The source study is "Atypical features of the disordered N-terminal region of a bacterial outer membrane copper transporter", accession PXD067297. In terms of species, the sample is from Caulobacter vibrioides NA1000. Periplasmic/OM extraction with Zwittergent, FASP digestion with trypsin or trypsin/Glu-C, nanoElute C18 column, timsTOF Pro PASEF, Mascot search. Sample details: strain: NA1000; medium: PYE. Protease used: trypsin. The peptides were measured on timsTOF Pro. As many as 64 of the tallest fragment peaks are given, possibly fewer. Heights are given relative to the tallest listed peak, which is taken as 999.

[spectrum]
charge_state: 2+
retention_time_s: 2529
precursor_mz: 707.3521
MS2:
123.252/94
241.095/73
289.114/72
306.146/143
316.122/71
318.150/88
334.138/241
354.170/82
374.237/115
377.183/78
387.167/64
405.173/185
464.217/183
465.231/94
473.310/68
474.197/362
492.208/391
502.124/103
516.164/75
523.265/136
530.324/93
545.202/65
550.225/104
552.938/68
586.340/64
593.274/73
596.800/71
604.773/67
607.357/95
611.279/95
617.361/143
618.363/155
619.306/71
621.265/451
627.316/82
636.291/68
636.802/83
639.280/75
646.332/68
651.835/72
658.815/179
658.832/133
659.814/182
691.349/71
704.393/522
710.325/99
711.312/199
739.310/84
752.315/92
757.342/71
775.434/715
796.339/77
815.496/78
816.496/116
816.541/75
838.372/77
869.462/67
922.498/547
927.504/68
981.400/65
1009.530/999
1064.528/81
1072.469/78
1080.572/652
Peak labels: y3 = 374.24, y4 = 473.31, y5 = 530.32, y6 = 617.36, y7 = 704.39, y8 = 775.43, y9 = 922.50, y10 = 1009.53, y11 = 1080.57, b3 = 334.14, b4 = 405.17, b5 = 492.21, b6 = 639.28, b7 = 710.33, b4-H2O = 387.17, b5-H2O = 474.20, b6-H2O = 621.27, a3 = 306.15, a4 = 377.18, a5 = 464.22, a6 = 611.28
Top candidate: DAFASFASSGVNKL, probability 99%
Precursor mass error: -2.8 ppm
Matched intensity: 62%
Source protein: Short chain dehydrogenase (CCNA_03799, A0A0H3CG21)
Position in protein: 294-307
Taxon: Caulobacter vibrioides